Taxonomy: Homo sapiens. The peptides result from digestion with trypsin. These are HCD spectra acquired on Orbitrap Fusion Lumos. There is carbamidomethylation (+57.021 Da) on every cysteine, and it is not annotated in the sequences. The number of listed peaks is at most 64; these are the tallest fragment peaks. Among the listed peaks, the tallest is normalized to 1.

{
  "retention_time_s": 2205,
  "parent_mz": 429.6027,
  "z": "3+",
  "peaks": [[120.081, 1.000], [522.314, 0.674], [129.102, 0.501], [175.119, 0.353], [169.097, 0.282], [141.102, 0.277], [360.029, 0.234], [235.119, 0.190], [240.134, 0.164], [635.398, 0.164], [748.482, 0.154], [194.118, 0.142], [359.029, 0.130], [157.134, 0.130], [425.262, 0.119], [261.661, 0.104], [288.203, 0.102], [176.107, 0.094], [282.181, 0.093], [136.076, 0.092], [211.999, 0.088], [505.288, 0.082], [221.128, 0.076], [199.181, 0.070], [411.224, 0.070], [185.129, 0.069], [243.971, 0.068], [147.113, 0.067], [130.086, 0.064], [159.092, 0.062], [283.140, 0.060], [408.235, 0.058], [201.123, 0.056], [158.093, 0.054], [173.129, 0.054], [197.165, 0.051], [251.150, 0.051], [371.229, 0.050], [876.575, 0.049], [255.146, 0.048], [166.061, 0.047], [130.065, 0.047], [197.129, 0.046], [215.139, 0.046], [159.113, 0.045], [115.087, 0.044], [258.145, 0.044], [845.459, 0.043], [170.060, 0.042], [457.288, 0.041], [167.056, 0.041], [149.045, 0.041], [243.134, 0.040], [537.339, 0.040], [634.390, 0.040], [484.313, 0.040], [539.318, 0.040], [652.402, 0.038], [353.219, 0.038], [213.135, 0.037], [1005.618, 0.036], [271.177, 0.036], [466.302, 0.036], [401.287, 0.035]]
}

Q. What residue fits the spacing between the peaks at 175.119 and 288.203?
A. The step is 113.084; leucine or isoleucine (L/I) has residue mass 113.084 and matches it.

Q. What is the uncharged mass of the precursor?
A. From (m/z − 1.00728) × 3 we get 1285.786 Da.

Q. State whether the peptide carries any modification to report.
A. No modification to report.

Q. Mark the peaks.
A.
141.10: a2
158.09: y1-17
169.10: b2
175.12: y1
213.14: y3^2+
261.66: y4^2+
271.18: y2-17
282.18: b3
288.20: y2
353.22: int. LEK-18
371.23: int. LEK
408.24: y3-17
411.22: b4
425.26: y3
484.31: int. LEKL
505.29: y4-17
522.31: y4
539.32: b5
634.39: b6-18
635.40: y5
652.40: b6
748.48: y6
876.58: y7
1005.62: y8

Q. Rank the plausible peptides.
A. PALEKLLPHIR (confidence 0.99)